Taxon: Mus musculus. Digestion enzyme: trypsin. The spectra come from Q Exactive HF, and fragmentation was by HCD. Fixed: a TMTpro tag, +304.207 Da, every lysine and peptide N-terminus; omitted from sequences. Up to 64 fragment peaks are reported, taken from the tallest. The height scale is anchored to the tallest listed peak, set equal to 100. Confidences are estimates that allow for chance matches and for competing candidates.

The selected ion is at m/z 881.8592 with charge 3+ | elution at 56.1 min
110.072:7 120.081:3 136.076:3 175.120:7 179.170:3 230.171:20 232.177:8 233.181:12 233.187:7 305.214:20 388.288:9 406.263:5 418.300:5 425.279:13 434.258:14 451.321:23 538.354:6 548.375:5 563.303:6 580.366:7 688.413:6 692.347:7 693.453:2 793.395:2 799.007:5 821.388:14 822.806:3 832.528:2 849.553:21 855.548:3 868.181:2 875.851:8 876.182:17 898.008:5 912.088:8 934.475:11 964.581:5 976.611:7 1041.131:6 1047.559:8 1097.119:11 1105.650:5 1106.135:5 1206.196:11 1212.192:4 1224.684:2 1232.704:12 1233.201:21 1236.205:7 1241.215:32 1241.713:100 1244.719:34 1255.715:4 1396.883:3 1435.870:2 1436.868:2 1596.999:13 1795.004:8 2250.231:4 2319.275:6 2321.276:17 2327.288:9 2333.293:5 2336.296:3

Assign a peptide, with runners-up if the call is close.
EEEELISLKDRIEK, probability 99%

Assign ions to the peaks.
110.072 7 unknown
120.081 3 unknown
136.076 3 unknown
175.120 7 unknown
179.170 3 unknown
230.171 20 unknown
232.177 8 unknown
233.181 12 unknown
233.187 7 unknown
305.214 20 tag ion
388.288 9 unknown
406.263 5 a1
418.300 5 unknown
425.279 13 y4++
434.258 14 b1
451.321 23 y1
538.354 6 unknown
548.375 5 unknown
563.303 6 b2
580.366 7 y2
688.413 6 unknown
692.347 7 b3
693.453 2 y3
793.395 2 a4
799.007 5 y8++
821.388 14 b4
822.806 3 unknown
832.528 2 y4-NH3
849.553 21 y4
855.548 3 y9++
868.181 2 unknown
875.851 8 precursor-H2O+++
876.182 17 precursor-NH3+++
898.008 5 b10++
912.088 8 y10++
934.475 11 b5
964.581 5 y5
976.611 7 y11++
1041.131 6 y12++
1047.559 8 b6
1097.119 11 b13++
1105.650 5 y13++
1106.135 5 unknown
1206.196 11 unknown
1212.192 4 unknown
1224.684 2 unknown
1232.704 12 unknown
1233.201 21 unknown
1236.205 7 unknown
1241.215 32 unknown
1241.713 100 unknown
1244.719 34 unknown
1255.715 4 unknown
1396.883 3 y6
1435.870 2 unknown
1436.868 2 unknown
1596.999 13 y8
1795.004 8 b10
2250.231 4 unknown
2319.275 6 unknown
2321.276 17 unknown
2327.288 9 unknown
2333.293 5 unknown
2336.296 3 unknown

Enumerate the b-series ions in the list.
b1, b2, b3, b4, b5, b6, b10 and b13.